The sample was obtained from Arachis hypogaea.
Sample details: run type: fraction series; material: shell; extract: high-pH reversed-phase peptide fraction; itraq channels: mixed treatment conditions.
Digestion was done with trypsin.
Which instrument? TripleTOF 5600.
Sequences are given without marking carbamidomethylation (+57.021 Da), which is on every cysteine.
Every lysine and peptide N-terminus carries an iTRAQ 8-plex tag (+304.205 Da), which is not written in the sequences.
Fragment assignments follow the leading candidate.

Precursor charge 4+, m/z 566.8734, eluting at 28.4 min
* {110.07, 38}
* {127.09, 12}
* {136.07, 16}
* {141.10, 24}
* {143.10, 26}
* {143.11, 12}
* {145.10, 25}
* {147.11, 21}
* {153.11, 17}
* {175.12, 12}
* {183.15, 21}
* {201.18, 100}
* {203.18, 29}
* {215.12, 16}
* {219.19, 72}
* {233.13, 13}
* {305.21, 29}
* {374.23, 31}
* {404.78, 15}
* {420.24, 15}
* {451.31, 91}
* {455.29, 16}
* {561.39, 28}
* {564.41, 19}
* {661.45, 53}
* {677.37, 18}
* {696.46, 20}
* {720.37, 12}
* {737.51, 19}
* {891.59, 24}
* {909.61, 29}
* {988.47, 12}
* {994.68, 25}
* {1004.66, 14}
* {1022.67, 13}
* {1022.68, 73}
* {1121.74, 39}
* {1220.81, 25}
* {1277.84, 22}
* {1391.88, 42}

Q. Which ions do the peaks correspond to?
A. 451.31 -> y1 | 1022.68 -> b4 | 661.45 -> y3 | 1391.88 -> b8 | 1121.74 -> b5 | 909.61 -> b3 | 305.21 -> tag ion | 1220.81 -> b6 | 994.68 -> a4 | 891.59 -> b3-H2O | 1277.84 -> b7 | 564.41 -> y2 | 737.51 -> b1 | 404.78 -> b2 2+ | 1004.66 -> b4-H2O

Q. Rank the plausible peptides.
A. KATLVVGNVLPLK (0.99)

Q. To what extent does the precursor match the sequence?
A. Calc. m/z 566.8763, error -5.1 ppm.